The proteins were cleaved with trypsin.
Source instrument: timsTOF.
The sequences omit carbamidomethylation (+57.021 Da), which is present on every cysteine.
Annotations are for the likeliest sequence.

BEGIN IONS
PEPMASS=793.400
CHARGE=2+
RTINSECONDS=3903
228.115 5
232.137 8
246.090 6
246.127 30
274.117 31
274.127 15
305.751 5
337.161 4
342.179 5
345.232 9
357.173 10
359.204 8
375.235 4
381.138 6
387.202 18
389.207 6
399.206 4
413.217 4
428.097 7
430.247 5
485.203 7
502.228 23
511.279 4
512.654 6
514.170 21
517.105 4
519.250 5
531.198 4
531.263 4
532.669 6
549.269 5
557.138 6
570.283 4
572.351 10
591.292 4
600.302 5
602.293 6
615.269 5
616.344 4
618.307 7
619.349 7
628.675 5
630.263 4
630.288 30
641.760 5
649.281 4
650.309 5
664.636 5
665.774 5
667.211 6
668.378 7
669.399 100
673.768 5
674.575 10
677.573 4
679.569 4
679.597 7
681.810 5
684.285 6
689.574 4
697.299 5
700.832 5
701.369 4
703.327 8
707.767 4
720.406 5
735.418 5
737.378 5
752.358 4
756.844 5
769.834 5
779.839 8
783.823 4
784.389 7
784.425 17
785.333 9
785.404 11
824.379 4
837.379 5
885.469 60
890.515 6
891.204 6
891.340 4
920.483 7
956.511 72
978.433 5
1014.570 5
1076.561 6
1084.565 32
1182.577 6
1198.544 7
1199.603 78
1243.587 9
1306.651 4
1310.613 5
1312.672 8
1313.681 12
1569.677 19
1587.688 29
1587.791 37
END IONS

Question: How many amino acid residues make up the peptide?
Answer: Length: 14 residues.

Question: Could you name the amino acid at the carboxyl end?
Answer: Residue: arginine (R).

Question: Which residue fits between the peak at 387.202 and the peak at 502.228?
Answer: Delta = 115.026; match: aspartate (D) (residue mass 115.027).

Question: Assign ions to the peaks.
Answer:
232.137 → y2 +GR
572.351 → y5 +NIL
669.399 → y6 +P
784.425 → y7 +D
885.469 → y8 +T
956.511 → y9 +A
1084.565 → y10 +Q
1199.603 → y11 +D
600.302 → y11(2+)
1312.672 → y12 +I
274.117 → b2 +CL
387.202 → b3 +I
502.228 → b4 +D
630.288 → b5 +Q
1182.577 → y11-17
591.292 → y11-18(2+)
684.285 → b6-17
785.333 → b7-17
246.127 → a2
359.204 → a3
602.293 → a5
784.389 → precursor-18(2+)
357.173 → internal IDQ
1313.681 → y12 iso1

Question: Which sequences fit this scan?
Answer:
1. CLIDQATDPNILGR (confidence 99%)

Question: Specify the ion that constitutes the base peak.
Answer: The ion y6 accounts for m/z 669.399: the last 6 residues (PNILGR), charge 1+.

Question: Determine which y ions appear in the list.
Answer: y2, y5, y6, y7, y8, y9, y10, y11 and y12.